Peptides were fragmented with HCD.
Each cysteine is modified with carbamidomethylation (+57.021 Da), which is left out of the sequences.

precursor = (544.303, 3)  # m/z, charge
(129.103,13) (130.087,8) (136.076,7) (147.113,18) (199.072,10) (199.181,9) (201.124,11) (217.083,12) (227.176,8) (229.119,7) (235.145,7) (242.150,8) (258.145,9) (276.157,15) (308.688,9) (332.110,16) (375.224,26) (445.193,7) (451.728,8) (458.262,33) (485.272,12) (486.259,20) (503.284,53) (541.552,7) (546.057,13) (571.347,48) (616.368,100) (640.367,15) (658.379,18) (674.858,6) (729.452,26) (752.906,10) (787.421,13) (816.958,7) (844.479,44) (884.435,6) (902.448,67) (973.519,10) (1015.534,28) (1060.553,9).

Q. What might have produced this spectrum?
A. KTEVLSEDLLQVEK
Assignment confidence: 0.99

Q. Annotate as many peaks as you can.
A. 129.103 is y1-H2O, 130.087 is y1-NH3, 147.113 is y1, 199.072 is internal SE-H2O, 199.181 is internal LL-CO, 201.124 is internal LS, 217.083 is internal SE, 227.176 is internal LL, 229.119 is internal EV, 242.150 is internal LQ, 258.145 is y2-H2O, 276.157 is y2, 308.688 is y5^2+, 332.110 is internal SED, 375.224 is y3, 445.193 is internal LSED, 451.728 is b8^2+, 458.262 is b4, 485.272 is y4-H2O, 486.259 is y4-NH3, 503.284 is y4, 571.347 is b5, 616.368 is y5, 640.367 is b6-H2O, 658.379 is b6, 729.452 is y6, 787.421 is b7, 844.479 is y7, 884.435 is b8-H2O, 902.448 is b8, 973.519 is y8, 1015.534 is b9, 1060.553 is y9

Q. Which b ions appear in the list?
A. b4, b5, b6, b7, b8 and b9.

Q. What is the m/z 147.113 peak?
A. What appears at m/z 147.113 is y1, namely the last residue (K), charge 1+.

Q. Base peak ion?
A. Ion: y5. m/z: 616.368. Corresponds to the last 5 residues (LQVEK), charge 1+.